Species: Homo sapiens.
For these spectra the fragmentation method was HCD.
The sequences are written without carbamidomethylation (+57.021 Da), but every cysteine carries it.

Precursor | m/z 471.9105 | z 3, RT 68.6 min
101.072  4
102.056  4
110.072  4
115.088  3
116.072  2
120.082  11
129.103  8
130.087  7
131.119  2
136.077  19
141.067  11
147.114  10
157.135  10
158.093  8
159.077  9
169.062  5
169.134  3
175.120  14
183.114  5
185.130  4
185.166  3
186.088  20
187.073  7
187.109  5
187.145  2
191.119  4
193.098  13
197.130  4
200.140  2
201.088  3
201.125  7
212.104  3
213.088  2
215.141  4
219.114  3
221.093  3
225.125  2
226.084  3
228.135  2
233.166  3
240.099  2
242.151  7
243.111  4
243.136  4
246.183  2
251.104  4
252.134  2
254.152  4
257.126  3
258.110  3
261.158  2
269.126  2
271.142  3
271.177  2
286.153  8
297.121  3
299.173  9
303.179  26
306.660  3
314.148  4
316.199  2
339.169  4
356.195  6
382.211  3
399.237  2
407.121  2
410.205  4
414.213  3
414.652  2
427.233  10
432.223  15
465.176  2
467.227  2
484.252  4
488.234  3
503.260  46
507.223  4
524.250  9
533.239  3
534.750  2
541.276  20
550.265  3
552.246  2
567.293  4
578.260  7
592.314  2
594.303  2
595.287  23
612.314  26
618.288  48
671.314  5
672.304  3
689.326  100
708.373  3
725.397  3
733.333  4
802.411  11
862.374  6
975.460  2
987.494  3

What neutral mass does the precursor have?
1412.710 Da = 3 × (m/z − 1.00728).

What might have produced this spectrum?
ANLQNAIADAEQR (confidence 99%)

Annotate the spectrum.
y1 = 175.120 | y2 = 303.179 | y3 = 432.223 | y4 = 503.260 | y4++ = 252.134 | y5 = 618.288 | y6 = 689.326 | y7 = 802.411 | y9 = 987.494 | b2 = 186.088 | b3 = 299.173 | b4 = 427.233 | b5 = 541.276 | b6 = 612.314 | b7 = 725.397 | y2-NH3 = 286.153 | y3-H2O = 414.213 | y6-H2O = 671.314 | y6-NH3 = 672.304 | b2-NH3 = 169.062 | b4-NH3 = 410.205 | b5-NH3 = 524.250 | b6-H2O = 594.303 | b6-NH3 = 595.287 | b7-NH3 = 708.373 | a2 = 158.093 | a3 = 271.177 | a4 = 399.237 | internal AI-CO = 157.135 | internal AD-CO = 159.077 | internal AI = 185.130 | internal AD = 187.073 | internal NL-CO = 200.140 | internal AE = 201.088 | internal NL = 228.135 | internal EQ-H2O = 240.099 | internal LQ = 242.151 | internal QN = 243.111 | internal EQ = 258.110 | internal QNA = 314.148 | internal NLQ = 356.195 | imm. Q = 101.072 | imm. E = 102.056

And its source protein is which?
Keratin, type II cytoskeletal 5 (KRT5, P13647), residues 408 to 420.

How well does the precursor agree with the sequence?
m/z (calc) = 471.9075; error = +6.3 ppm.